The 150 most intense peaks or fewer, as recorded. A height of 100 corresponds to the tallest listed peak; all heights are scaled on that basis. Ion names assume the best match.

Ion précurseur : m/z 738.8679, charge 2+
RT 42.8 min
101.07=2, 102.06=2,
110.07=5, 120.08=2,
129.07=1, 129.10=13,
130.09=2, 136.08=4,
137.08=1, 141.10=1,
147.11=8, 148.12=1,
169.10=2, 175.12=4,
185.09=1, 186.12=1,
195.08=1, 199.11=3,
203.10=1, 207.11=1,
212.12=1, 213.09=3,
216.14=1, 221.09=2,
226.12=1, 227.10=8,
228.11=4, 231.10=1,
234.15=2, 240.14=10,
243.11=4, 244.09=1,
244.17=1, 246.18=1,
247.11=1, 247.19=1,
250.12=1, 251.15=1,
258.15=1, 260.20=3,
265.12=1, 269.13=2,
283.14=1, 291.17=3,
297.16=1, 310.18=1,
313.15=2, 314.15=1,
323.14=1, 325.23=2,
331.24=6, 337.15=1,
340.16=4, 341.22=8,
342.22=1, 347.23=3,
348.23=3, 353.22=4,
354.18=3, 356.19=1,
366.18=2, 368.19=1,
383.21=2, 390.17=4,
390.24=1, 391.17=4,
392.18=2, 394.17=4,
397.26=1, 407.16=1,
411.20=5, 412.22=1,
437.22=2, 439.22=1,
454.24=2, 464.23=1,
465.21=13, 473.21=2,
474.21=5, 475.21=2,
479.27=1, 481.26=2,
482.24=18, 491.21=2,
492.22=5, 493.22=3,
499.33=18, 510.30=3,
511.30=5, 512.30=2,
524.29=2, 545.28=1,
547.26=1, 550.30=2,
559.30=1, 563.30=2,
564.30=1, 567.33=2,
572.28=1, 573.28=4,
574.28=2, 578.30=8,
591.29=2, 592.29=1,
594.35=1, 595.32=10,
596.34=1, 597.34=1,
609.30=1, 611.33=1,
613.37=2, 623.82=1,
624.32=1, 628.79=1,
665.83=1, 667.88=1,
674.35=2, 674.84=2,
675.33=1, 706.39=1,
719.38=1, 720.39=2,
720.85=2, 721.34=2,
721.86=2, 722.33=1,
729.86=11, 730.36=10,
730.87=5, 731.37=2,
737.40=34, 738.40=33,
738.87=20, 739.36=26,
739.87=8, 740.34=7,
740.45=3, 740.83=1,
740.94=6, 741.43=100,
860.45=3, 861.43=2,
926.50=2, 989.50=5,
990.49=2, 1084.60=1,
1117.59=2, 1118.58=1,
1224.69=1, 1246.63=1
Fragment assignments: none
Possible identities: no reliable match

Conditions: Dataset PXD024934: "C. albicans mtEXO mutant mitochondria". Organism: Candida albicans. The sample: material: isolated mitochondria; extract: FASP trypsin digest. The peptides come from proteins digested with trypsin. Instrument: LTQ Orbitrap Elite (fragmentation by HCD).